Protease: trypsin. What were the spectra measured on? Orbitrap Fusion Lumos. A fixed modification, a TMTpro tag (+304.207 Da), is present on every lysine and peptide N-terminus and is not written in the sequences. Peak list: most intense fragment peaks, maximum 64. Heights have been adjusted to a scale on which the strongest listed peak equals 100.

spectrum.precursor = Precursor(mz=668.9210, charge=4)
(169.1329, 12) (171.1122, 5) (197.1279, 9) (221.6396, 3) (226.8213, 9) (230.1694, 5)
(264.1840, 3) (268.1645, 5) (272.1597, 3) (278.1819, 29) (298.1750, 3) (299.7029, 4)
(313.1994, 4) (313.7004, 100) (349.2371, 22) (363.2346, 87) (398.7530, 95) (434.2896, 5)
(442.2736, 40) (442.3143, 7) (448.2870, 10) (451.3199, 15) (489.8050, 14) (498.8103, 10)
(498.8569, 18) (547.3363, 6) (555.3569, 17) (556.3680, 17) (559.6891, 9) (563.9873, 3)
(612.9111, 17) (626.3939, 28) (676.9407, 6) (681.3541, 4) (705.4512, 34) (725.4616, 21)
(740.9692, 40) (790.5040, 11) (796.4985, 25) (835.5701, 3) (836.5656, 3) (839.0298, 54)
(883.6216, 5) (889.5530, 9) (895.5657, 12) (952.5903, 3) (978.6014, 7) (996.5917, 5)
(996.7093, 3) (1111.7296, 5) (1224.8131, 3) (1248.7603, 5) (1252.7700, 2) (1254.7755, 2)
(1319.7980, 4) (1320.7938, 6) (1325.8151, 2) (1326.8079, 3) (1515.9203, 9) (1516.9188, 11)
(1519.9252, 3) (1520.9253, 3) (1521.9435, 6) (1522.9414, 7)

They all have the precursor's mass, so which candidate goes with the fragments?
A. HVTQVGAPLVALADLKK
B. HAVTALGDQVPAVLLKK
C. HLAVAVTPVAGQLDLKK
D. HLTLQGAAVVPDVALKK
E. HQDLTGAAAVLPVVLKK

Option C. How many b and y ions match? 9 for A, 7 for B, 31 for C, 10 for D and 7 for E.

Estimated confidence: 0.99
Assigned peaks: 451.3199 (y1+), 883.6216 (y2+), 442.3143 (y2++), 996.7093 (y3+), 498.8569 (y3++), 1111.7296 (y4+), 556.3680 (y4++), 1224.8131 (y5+), 612.9111 (y5++), 676.9407 (y6++), 705.4512 (y7++), 740.9692 (y8++), 790.5040 (y9++), 839.0298 (y10++), 559.6891 (y10+++), 889.5530 (y11++), 442.2736 (b1+), 221.6396 (b1++), 555.3569 (b2+), 278.1819 (b2++), 626.3939 (b3+), 313.7004 (b3++), 725.4616 (b4+), 363.2346 (b4++), 796.4985 (b5+), 398.7530 (b5++), 895.5657 (b6+), 448.2870 (b6++), 498.8103 (b7++), 547.3363 (b8++), 1320.7938 (b11+), 434.2896 (y1-NH3+), 978.6014 (b7-H2O+), 489.8050 (b7-H2O++), 169.1329 (internal-PV-CO), 171.1122 (internal-AV), 197.1279 (internal-PV), 268.1645 (internal-PVA), 272.1597 (internal-AVT), 298.1750 (internal-VTP)